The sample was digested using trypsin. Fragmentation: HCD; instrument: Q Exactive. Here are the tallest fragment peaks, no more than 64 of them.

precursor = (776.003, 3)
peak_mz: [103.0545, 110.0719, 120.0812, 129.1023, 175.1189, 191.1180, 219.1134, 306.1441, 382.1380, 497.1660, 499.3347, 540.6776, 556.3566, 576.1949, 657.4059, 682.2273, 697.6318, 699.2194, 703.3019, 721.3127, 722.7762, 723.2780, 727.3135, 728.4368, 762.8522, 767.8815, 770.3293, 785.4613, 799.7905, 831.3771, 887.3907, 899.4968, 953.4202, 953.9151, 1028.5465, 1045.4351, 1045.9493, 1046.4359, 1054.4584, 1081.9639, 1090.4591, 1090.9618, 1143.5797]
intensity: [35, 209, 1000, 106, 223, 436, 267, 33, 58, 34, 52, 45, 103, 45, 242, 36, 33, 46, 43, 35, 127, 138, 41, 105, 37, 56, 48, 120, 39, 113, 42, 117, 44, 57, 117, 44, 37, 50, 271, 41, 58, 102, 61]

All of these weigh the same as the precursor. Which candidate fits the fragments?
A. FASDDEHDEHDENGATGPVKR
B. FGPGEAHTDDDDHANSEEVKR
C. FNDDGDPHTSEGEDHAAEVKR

FASDDEHDEHDENGATGPVKR, choice A.

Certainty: 0.99
Interpreted peaks: {"120.0812": "Imm-F", "191.1180": "a2", "1054.4584": "y19++", "219.1134": "b2", "657.4059": "y6", "175.1189": "y1", "110.0719": "Imm-H", "785.4613": "y8", "1028.5465": "y10", "899.4968": "y9", "831.3771": "y15++", "728.4368": "y7", "556.3566": "y5", "1143.5797": "y11", "382.1380": "internal-DEH", "953.9151": "y17++ M+1", "499.3347": "y4", "770.3293": "parent-NH3+++", "953.4202": "y17++", "1045.4351": "y19-H2O++", "703.3019": "y19+++", "887.3907": "y16-NH3++", "799.7905": "b14++", "1045.9493": "y19-NH3++", "762.8522": "y14++", "497.1660": "internal-DDEH", "306.1441": "b3"}